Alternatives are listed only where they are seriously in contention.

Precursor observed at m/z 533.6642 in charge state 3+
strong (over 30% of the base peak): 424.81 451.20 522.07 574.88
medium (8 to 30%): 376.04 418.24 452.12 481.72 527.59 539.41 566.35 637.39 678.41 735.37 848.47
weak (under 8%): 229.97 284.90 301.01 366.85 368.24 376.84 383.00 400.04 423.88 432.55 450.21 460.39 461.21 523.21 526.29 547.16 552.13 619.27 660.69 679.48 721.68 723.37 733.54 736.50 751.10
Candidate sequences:
1. (+304.21)-ILFGLNDAK(+304.21)	0.99
Mods: an iTRAQ 8-plex tag on the N-terminus and an iTRAQ 8-plex tag on K9
Elemental formula: C60[13C]14H123N17[15N]2O19
Calculated monoisotopic mass: 1597.9653 Da
Bond coverage: 7 of 8
Protein match: Cofilin (COF1, Q03048)
Protein positions: 28-36
Taxon: Saccharomyces cerevisiae
Observed mass: 1597.971 Da
Order taken from the database: L2-F3
Ion assignments:
451.20  y1
637.39  y3
376.04  y4(2+)
432.55  y5(2+)
461.21  y6(2+)
418.24  b1
678.41  b3
735.37  b4
368.24  b4(2+)
848.47  b5
424.81  b5(2+)
481.72  b6(2+)
539.41  b7(2+)
574.88  b8(2+)
527.59  precursor-18(3+)
452.12  y1 M+1
679.48  b3 M+1
736.50  b4 M+1

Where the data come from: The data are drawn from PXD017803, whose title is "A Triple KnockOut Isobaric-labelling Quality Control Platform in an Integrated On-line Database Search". Origin (species): Saccharomyces cerevisiae. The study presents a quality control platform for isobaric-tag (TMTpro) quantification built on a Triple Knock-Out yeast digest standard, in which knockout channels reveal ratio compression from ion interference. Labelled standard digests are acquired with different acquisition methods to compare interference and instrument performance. Cleaved with trypsin. The technique used to fragment the peptides was CID. Low-resolution MS/MS; allow 0.5 m/z on fragment masses.